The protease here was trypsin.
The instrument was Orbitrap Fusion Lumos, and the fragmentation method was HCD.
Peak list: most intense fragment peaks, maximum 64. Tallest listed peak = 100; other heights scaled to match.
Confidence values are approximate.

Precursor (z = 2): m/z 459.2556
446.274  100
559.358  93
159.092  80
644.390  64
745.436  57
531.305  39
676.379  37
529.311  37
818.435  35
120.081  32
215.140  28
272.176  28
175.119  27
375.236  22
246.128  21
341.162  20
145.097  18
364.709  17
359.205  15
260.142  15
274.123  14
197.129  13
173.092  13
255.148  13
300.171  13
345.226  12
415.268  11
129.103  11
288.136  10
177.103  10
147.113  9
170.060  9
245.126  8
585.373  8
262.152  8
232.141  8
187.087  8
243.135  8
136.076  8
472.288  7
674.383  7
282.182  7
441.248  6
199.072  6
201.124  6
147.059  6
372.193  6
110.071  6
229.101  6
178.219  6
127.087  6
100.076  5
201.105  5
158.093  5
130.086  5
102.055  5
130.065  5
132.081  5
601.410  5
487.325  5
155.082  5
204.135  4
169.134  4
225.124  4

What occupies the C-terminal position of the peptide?
Arginine, i.e. R.

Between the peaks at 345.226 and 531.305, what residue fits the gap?
The step is 186.079; tryptophan (W) has residue mass 186.079 and matches it.

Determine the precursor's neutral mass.
It is 916.497 Da, since (m/z − 1.00728) × 2 gives that value.

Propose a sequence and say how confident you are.
VC(pam)LWIGR
Confidence: 0.90

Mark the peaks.
158.093 (y1-NH3), 159.092 (immonium W), 175.119 (y1), 232.141 (y2), 246.128 (a2), 274.123 (b2), 345.226 (y3), 531.305 (y4), 644.390 (y5), 818.435 (y6)

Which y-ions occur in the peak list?
y1, y2, y3, y4, y5 and y6.

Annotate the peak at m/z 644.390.
The peak at m/z 644.390 is the ion y5, which here means the last 5 residues (LWIGR), charge 1+.